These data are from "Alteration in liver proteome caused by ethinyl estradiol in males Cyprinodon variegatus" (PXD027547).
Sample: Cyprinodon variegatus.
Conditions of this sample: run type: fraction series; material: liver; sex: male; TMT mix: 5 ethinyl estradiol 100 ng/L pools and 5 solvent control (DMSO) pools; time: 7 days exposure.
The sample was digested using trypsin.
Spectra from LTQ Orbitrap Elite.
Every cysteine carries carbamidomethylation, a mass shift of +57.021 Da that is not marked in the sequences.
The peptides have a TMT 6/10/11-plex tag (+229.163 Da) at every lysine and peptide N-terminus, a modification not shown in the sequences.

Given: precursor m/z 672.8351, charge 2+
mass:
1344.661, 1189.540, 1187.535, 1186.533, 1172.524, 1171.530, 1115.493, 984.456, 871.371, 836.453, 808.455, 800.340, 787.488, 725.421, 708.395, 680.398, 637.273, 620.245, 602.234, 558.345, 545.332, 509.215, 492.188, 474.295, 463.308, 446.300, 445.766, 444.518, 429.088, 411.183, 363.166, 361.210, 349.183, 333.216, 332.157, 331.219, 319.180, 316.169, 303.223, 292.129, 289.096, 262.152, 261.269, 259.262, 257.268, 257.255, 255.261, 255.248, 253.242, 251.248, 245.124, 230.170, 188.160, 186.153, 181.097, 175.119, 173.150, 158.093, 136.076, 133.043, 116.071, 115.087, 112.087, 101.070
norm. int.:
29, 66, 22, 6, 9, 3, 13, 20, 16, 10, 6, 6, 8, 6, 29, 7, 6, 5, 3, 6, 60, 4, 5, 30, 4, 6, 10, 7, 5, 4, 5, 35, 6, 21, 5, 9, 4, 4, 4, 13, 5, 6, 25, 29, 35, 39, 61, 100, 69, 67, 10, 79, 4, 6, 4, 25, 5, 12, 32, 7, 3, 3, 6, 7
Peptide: MLAYQCSSR [very strong]
Modifications: only the fixed ones; Molecular formula: C53[13C]4H94N15[15N]O17S2; Calculated monoisotopic mass: 1343.6529 Da; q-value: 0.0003; Observed mass: 1343.656 Da
Ion assignments: 230.170 (intact tag), 545.332 (b3), 361.210 (b1), 136.076 (Imm-Y), 474.295 (b2), 708.395 (b4), 1344.661 (parent), 175.119 (y1), 333.216 (a1), 984.456 (y8), 871.371 (y7), 158.093 (y1-NH3), 245.124 (y2-NH3), 836.453 (b5), 133.043 (Imm-C(cam)), 680.398 (a4), 101.070 (Imm-Q), 262.152 (y2), 446.300 (a2), 112.087 (Imm-R-NH3), 637.273 (y5), 349.183 (y3), 800.340 (y6), 808.455 (a5), 332.157 (y3-NH3), 492.188 (y4-NH3), 363.166 (AYQ internal), 620.245 (y5-NH3), 509.215 (y4)